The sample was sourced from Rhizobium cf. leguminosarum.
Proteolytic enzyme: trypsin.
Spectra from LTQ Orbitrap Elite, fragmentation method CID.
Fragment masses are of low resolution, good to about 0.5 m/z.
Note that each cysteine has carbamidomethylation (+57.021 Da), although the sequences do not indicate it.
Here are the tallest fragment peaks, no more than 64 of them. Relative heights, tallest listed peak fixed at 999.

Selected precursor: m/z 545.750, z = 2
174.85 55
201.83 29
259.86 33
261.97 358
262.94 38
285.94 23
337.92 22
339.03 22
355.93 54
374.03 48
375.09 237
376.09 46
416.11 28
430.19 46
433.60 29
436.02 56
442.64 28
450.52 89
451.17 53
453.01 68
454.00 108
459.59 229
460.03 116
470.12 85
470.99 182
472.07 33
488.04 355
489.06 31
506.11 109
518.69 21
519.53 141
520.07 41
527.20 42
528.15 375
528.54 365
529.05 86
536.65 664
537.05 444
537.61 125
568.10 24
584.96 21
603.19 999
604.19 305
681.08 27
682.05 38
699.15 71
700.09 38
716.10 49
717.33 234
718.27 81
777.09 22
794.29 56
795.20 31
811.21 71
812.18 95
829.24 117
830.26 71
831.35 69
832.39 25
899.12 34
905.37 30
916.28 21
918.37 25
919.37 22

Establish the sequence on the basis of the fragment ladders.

The neutral mass of the precursor (m/z 545.750, 2+) is 1089.485 Da.

y ladder (C-terminus first), start = water + proton (19.018):
y2 261.97: +242.95 = a gap (could be D + K/Q, or E + N, or G + W, or R + S, in either order)
y3 375.09: +113.12 = L/I
y4 506.11: +131.02 = M
y5 603.19: +97.08 = P
y6 717.33: +114.14 = N
y8 918.37: +201.04 = a gap (could be N + S, in either order)
MH+ - last y ion: 172.12 = a gap (could be A + T, or D + G, in either order)

The b ions, taken from the N-terminus, build up from a proton (1.007):
b? 374.03: +373.02 = an open gap
b? 488.04: +114.01 = N
b? 716.10: +228.06 = a gap (could be D + L/I, or E + V, or M + P, or N + N, in either order)
b? 829.24: +113.14 = L/I
b? 916.28: +87.04 = S
Beyond the last b ion, up to the whole peptide (MH+, less water): 156.20 = R

These steps get as far as [172.12 Da][201.04 Da]NPMLSR, leaving the gaps open. Read L as L or I.

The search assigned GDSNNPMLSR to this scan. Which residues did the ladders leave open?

GD weighs 172.048, for the gap of 172.12.
SN weighs 201.075, for the gap of 201.04.
Peptide mass: 1089.487 Da (calculated).

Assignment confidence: 0.99
Ions assigned: 261.97 y2 | 375.09 y3 | 506.11 y4 | 603.19 y5 | 717.33 y6 | 416.11 y7++ | 918.37 y8 | 459.59 y8++ | 374.03 b4 | 488.04 b5 | 716.10 b7 | 829.24 b8 | 916.28 b9 | 355.93 b4-H2O | 470.12 b5-H2O | 470.99 b5-NH3 | 568.10 b6-NH3 | 811.21 b8-H2O | 812.18 b8-NH3 | 536.65 precursor-H2O++ | 376.09 y3 13C | 472.07 b5-NH3 13C | 604.19 y5 13C | 718.27 y6 13C | 830.26 b8 13C